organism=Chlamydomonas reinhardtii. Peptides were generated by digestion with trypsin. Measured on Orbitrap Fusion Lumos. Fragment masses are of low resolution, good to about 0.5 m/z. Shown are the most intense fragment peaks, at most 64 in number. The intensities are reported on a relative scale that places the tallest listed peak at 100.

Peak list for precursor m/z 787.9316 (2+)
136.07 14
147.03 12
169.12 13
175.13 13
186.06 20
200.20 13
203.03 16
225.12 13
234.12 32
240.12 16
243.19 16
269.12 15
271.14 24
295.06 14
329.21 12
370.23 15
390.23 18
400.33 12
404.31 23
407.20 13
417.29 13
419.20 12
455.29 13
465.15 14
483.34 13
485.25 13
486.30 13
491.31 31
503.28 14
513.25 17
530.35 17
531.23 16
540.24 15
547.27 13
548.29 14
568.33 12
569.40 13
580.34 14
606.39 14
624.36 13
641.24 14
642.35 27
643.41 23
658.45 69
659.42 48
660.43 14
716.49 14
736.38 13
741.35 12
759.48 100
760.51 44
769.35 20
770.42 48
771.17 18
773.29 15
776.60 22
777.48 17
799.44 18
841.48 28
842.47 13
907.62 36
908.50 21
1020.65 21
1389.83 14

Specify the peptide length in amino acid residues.
16 residues in total.

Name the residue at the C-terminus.
Lysine (K)

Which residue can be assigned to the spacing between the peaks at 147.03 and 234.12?
The observed gap, 87.09, agrees with the residue mass of serine (S), 87.03.

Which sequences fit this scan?
- GKGPNTIMATLSGLSK, 99%

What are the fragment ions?
y15²⁺ 759.48
y9 907.62
y2 234.12
y5 491.31
y4 404.31
y8 776.60
y10 1020.65
y9 M+1 908.50
b2 186.06
b8 799.44
b3 243.19
y14 1389.83
b3-H2O 225.12
b2-NH3 169.12
y3-H2O 329.21
y1 147.03

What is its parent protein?
PROP1-like PPR domain-containing protein (CHLRE_06g298300v5, A0A2K3DQS0), residues 151 to 166.

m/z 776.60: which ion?
The ion at m/z 776.60 is y8, corresponding to the last 8 residues (ATLSGLSK), charge 1+.